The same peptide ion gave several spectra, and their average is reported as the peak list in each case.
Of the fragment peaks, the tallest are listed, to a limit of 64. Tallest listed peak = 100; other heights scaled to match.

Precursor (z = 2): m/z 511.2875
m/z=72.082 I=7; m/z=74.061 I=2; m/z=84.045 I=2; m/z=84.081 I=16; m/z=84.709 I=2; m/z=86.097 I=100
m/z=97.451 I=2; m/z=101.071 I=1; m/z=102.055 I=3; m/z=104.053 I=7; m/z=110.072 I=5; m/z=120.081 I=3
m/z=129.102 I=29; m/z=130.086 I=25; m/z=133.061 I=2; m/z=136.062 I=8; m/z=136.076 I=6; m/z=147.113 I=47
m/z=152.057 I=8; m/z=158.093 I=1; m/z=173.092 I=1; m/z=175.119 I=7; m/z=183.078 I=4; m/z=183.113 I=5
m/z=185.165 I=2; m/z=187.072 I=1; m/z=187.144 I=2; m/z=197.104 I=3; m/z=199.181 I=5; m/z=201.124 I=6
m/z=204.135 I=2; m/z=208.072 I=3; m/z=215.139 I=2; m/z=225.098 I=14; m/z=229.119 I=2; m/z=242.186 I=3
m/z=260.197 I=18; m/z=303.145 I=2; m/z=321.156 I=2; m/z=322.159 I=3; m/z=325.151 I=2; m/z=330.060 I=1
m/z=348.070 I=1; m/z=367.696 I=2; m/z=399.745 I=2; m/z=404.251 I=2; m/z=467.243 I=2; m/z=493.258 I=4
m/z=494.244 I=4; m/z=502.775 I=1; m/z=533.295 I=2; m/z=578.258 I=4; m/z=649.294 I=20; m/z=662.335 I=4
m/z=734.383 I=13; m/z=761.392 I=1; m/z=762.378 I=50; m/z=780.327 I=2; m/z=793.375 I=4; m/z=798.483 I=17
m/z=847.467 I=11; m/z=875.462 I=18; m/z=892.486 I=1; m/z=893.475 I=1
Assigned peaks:
* 147.113 = y_1
* 260.197 = y_2
* 578.258 = b_4
* 649.294 = b_5
* 325.151 = b_5(2+)
* 762.378 = b_6
* 875.462 = b_7
* 129.102 = y_1-H2O
* 130.086 = y_1-NH3
* 242.186 = y_2-H2O
* 303.145 = b_2-NH3
* 734.383 = a_6
* 847.467 = a_7
* 502.775 = precursor-NH3(2+)
* 84.045 = E-H2O immonium
* 84.081 = K-NH3 immonium
* 86.097 = L/I immonium
* 102.055 = E immonium
* 136.076 = Y immonium
Candidate peptides:
- YREEAIIK	0.98
Monoisotopic mass: 1020.5604 Da
Matched intensity: 69%
Bond coverage: 4 of 7
From protein: Tryptophanase (tnaA, P0A853)
Position in protein: 26-33
Taxon: Escherichia coli

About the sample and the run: Organism(s): Escherichia coli. Fragmentation used: HCD.